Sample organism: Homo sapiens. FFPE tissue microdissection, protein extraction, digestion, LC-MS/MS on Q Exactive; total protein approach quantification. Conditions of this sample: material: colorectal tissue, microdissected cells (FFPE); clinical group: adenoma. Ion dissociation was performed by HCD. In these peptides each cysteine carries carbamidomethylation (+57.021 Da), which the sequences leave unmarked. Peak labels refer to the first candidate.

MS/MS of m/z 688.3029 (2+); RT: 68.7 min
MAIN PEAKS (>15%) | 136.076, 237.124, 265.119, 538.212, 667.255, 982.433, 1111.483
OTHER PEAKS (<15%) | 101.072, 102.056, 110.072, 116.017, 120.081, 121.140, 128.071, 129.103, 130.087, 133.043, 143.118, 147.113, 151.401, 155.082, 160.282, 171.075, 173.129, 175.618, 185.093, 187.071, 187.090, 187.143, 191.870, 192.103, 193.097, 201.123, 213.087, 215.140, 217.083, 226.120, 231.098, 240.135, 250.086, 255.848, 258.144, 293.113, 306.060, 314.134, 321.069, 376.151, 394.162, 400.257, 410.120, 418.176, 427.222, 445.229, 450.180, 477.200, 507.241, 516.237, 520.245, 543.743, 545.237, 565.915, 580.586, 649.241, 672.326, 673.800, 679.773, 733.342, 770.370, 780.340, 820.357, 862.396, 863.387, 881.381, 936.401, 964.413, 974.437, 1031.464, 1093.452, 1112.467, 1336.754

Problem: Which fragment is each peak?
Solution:
  250.086 y2
  410.120 y3
  538.212 y4
  667.255 y5
  780.340 y6
  881.381 y7
  982.433 y8
  1111.483 y9
  265.119 b2
  394.162 b3
  649.241 y5-H2O
  376.151 b3-H2O
  477.200 b4-H2O
  237.124 a2
  187.143 TL-CO internal
  213.087 ET-H2O internal
  215.140 TL internal
  231.098 ET internal
  240.135 EK-H2O internal
  258.144 EK internal
  293.113 YE internal
  321.069 CC internal
  418.176 EKC internal
  445.229 ETTL internal
  102.056 immonium E
  133.043 immonium C(cam)
  136.076 immonium Y

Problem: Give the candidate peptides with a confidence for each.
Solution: TYETTLEKCCA
Est. probability: 0.99

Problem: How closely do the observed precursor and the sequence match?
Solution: Against the calculated m/z of 688.2971, the error is +8.5 ppm.

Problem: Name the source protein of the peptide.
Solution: Albumin (ALB, P02768), residues 376 to 386.

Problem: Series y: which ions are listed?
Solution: y2, y3, y4, y5, y6, y7, y8 and y9.

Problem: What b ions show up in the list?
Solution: b2 and b3.